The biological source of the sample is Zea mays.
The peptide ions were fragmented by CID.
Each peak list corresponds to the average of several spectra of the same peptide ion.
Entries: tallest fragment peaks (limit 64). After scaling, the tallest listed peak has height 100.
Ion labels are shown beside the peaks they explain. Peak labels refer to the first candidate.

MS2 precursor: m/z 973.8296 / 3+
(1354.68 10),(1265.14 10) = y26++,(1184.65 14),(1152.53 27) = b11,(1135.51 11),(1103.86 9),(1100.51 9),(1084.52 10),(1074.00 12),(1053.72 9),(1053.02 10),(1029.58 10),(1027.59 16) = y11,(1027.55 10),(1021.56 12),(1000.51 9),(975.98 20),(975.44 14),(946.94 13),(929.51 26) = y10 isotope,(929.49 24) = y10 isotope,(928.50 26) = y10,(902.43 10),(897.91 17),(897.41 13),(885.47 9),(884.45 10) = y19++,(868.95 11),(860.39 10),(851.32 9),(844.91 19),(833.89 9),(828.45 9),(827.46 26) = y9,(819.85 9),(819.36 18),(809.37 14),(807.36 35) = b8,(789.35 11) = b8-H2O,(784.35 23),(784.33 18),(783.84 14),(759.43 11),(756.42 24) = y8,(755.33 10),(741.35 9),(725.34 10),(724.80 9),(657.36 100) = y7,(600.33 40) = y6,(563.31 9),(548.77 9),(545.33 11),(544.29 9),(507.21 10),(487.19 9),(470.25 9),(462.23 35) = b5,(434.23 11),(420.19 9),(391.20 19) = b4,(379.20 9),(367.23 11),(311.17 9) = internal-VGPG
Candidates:
#1 GVYAAPTM(ox)PFTPGMEAVGVVTAVGPGLTGR	90%
Share of listed intensity explained: 44%
Cleavages seen: 10 of 29